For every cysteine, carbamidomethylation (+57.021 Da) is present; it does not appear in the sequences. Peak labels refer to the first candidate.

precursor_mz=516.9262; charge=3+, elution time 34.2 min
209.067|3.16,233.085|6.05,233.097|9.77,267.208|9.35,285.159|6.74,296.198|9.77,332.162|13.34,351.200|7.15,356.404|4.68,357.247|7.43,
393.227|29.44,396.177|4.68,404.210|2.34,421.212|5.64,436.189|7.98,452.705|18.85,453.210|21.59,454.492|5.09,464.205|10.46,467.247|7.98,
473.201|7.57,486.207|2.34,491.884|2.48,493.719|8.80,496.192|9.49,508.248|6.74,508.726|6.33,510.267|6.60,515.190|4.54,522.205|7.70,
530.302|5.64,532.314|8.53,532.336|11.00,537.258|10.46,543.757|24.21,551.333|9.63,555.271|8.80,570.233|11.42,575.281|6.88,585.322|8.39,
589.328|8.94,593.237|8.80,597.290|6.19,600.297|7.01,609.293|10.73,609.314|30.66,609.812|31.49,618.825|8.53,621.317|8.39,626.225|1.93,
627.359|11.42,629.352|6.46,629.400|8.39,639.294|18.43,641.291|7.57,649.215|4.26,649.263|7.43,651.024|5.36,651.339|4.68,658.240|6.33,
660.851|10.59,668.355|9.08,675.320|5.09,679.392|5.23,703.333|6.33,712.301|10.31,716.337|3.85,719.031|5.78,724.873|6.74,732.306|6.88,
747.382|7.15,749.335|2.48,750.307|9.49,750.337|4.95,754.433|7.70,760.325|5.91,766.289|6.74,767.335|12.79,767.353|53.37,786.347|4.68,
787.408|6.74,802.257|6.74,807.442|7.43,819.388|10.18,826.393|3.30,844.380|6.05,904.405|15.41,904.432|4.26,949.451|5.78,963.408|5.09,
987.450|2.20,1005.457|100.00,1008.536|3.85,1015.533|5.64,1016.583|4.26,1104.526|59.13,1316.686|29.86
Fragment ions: 233.097: b2, 332.162: b3, 393.227: y3, 452.705: y7^2, 453.210: y7^2 M+1, 508.248: y4, 522.205: int. QMDF, 543.757: y9-H2O^2, 600.297: y10-H2O^2, 609.314: y10^2, 609.812: y10^2 M+1, 627.359: b6-H2O, 639.294: y5, 749.335: y6-H2O, 750.337: y6-NH3, 767.353: y6, 904.405: y7, 987.450: y8-H2O, 1005.457: y8, 1104.526: y9, 1316.686: y11
Candidate peptides:
1. TMVIVTHQMDFAR | 0.99
Mods: none
Elemental formula: C67H109N19O19S2
Mass error: -1.3 ppm
Intensity explained: 49%
Cleavages seen: 9 of 12
From protein: Cystine transport ATP-binding protein (CCNA_01506, A0A0H3C7I6)
Position in protein: 190-202
Precursor neutral mass: 1547.757 Da
Residues whose order the peaks leave open: T1-M2, F11-R13

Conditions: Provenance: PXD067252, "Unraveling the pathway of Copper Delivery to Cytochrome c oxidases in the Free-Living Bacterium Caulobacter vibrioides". The sample is from Caulobacter vibrioides NA1000. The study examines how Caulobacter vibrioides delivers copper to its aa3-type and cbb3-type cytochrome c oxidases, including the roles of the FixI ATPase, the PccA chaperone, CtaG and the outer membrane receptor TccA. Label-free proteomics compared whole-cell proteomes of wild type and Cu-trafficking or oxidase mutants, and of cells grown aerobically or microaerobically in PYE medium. Recorded for this sample: strain: NA1000; material: whole cells. Cleaved with trypsin. Instrument of acquisition: timsTOF Pro.